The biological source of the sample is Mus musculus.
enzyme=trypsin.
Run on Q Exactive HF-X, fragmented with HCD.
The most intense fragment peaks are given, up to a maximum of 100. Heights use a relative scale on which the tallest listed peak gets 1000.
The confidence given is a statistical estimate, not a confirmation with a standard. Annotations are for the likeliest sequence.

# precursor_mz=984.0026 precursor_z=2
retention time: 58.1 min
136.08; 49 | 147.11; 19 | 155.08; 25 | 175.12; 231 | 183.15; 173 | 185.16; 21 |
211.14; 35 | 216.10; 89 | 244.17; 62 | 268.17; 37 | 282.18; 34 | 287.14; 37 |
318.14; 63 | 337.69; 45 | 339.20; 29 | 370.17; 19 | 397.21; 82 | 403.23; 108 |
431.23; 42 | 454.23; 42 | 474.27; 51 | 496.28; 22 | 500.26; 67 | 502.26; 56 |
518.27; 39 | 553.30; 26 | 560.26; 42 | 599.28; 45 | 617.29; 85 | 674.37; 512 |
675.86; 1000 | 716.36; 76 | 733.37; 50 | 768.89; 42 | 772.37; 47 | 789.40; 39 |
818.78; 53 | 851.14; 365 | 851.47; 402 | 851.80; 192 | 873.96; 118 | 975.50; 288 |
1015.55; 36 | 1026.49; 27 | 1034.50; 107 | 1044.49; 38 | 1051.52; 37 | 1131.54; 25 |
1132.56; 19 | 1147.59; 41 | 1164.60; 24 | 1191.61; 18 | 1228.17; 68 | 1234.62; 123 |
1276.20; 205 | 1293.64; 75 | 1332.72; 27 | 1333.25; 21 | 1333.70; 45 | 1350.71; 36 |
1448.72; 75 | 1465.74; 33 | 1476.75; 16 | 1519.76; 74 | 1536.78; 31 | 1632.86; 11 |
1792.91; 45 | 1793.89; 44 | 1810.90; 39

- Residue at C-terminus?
  R, arginine.

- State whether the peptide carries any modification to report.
  No modifications to list.

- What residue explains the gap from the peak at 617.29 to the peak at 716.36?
  Difference 99.07, in line with valine (V) (residue mass 99.07).

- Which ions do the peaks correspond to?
  175.12	y1
674.37	y5
789.40	y6
1051.52	y8
1350.71	y11
675.86	y11++
1465.74	y12
733.37	y12++
1536.78	y13
768.89	y13++
873.96	y15++
318.14	b3
431.23	b4
502.26	b5
617.29	b6
716.36	b7
1015.55	b10
1293.64	b12
772.37	y6-NH3
1034.50	y8-NH3
1147.59	y9-NH3
1234.62	y10-NH3
1448.72	y12-NH3
1519.76	y13-NH3
599.28	b6-H2O
403.23	a4
474.27	a5
975.50	p-NH3++
155.08	internal GP
183.15	internal PI-CO
211.14	internal PI
216.10	internal QS
268.17	internal GPI
282.18	internal PIA
339.20	internal GPIA
397.21	internal PIAD
496.28	internal PIADV
500.26	internal QQSR
136.08	Y immonium

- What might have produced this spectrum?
  YGPIADVSIVYDQQSRR
Reliability: near certain, 99%

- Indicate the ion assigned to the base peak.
  The m/z 675.86 peak is y11++, meaning the last 11 residues (VSIVYDQQSRR), charge 2+.

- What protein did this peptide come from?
  Transformer-2 protein homolog beta (Tra2b, P62996), residues 141 to 157.

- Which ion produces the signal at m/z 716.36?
  m/z 716.36 is assigned as b7, that is, the first 7 residues (YGPIADV), charge 1+.

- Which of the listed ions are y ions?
  y1, y5, y6, y8, y11, y12, y13 and y15.